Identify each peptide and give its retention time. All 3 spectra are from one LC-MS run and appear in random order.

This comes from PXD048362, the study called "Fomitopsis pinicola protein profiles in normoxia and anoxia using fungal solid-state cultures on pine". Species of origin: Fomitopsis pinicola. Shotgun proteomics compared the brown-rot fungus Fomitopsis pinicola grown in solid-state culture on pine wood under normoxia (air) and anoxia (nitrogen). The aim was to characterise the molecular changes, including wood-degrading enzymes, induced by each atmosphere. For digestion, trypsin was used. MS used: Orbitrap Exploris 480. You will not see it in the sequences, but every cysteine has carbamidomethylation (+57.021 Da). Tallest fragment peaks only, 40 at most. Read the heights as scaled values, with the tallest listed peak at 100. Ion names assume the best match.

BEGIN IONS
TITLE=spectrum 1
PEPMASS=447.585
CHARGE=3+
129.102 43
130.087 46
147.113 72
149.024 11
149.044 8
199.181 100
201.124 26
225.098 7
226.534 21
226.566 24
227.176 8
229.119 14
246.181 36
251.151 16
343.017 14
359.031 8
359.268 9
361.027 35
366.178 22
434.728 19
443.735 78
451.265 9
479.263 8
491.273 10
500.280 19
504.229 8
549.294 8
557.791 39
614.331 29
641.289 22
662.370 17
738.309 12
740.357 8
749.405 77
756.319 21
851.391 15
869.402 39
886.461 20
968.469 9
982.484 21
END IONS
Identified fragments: y1 +K (147.113), y2 +V (246.181), y3 +I (359.268), y6 +SSE (662.370), y7 +S (749.405), y8 +H (886.461), y8++ (443.735), y9++ +L (500.280), y10++ +D (557.791), y11++ +I (614.331), b2 +LI (227.176), b9 (982.484), y1-H2O (129.102), y1-NH3 (130.087), y8-H2O++ (434.728), y9-H2O++ (491.273), a2 (199.181), internal ID-CO (201.124), internal HS (225.098), internal ID (229.119), internal LH (251.151), internal DLH (366.178), internal IDLH (479.263)
Peptide: LIDLHSSSEIVK
Confidence: high
Lower-ranked matches: nothing close
Recorded at 42.3 min

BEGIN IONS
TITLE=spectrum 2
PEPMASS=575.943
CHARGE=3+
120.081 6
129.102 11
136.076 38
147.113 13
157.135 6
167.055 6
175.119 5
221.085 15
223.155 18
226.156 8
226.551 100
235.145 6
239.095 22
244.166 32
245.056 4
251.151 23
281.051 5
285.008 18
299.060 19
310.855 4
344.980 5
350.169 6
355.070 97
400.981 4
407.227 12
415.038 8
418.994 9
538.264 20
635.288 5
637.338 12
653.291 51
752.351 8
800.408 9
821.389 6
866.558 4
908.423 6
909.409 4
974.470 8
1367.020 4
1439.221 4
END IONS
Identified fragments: y1 +K (147.113), y2 +P (244.166), y3 +Y (407.227), y5 +VM (637.338), y6 +Y (800.408), y8 +SS (974.470), b2 +HI (251.151), b5 +TDA (538.264), b6 +D (653.291), b7 +V (752.351), y1-H2O (129.102), y2-H2O (226.156), b6-H2O (635.288), b8-H2O (821.389), b9-H2O (908.423), a2 (223.155), internal SYV (350.169), immonium Y (136.076)
Peptide: HITDADVSSYVMYPK
Confidence: high
Lower-ranked matches: nothing close
Recorded at 55.1 min

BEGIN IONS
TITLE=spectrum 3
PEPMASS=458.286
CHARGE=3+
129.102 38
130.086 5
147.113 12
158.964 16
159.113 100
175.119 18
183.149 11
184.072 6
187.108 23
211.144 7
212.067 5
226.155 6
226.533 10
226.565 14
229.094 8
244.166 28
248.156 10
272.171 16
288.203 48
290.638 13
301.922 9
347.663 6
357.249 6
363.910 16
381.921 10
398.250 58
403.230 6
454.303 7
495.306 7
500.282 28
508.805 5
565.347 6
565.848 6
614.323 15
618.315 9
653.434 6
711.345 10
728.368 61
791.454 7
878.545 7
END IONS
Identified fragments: y1 +K (147.113), y2 +P (244.166), y3 +I (357.249), y4 +P (454.303), y6 +AK (653.434), y8 +PQ (878.545), b4 (398.250), b5 +P (495.306), b5++ (248.156), b8 +PQA (791.454), b10++ +KP (508.805), b11++ +I (565.347), y1-H2O (129.102), y1-NH3 (130.086), y2-H2O (226.155), b11++ M+1 (565.848)
Peptide: RIAGPPQAKPIPK
Confidence: high
Lower-ranked matches: nothing close
Probable second peptide in the scan: SVNNPDLR (2+, m/z 457.74): y1 (175.119), b2 (187.108), y2 (288.203), y3 (403.230), y4 (500.282), y5 (614.323), y6 (728.368)
Recorded at 16.5 min